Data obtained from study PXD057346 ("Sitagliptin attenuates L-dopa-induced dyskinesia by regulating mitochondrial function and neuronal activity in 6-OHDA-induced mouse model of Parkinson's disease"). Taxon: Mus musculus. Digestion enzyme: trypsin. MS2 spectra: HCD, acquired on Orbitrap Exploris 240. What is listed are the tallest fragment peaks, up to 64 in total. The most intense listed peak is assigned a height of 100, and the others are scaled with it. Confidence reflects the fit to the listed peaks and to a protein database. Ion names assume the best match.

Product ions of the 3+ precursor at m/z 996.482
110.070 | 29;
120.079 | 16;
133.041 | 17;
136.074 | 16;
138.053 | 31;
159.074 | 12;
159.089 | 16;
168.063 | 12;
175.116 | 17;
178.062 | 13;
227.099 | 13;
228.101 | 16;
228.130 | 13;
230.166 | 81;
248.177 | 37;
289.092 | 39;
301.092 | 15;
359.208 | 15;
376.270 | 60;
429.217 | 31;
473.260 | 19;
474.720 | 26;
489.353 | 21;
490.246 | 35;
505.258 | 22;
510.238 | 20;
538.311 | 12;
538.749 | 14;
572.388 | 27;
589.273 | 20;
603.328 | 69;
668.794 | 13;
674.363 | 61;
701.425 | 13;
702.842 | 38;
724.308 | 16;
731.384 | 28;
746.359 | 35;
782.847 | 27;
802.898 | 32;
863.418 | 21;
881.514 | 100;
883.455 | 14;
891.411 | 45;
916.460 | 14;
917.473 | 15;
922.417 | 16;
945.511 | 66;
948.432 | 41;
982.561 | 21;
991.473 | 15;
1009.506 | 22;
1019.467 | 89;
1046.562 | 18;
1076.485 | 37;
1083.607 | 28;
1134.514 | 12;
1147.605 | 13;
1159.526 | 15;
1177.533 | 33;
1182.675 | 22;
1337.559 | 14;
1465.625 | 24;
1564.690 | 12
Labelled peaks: 376.27 -> y1, 489.35 -> y2, 1009.51 -> y6, 505.26 -> y6 2+, 359.21 -> b1, 490.25 -> b2, 603.33 -> b3, 674.36 -> b4, 731.38 -> b5, 891.41 -> b6, 948.43 -> b7, 1019.47 -> b8, 1076.49 -> b9, 1177.53 -> b10, 1337.56 -> b11, 1465.63 -> b12, 1564.69 -> b13, 572.39 -> y3-CH4SO, 701.43 -> y4-CH4SO, 945.51 -> y6-CH4SO, 473.26 -> y6-CH4SO 2+, 1046.56 -> y7-CH4SO, 1147.61 -> y8-CH4SO, 1159.53 -> b10-H2O, 863.42 -> a6, 991.47 -> a8, 289.09 -> internal AGC[Carbamidomethyl], 133.04 -> C(cam) immonium, 230.17 -> whole tag
Call: [TMT6plex]-EMLAGC[Carbamidomethyl]GAGTC[Carbamidomethyl]QVIVTTPM[Oxidation]EM[Oxidation]LK[TMT6plex] (99%)
Mods: a TMT 6/10/11-plex tag on the N-terminus, carbamidomethylation on C6, carbamidomethylation on C11, oxidation on M19, oxidation on M21 and a TMT 6/10/11-plex tag on K23
Molecular formula: C119[13C]8H217N29[15N]2O40S5
Monoisotopic mass: 2986.4712 Da
Share of listed intensity explained: 55%
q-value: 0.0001
Stretches of unproven order: I14-T17, P18-M21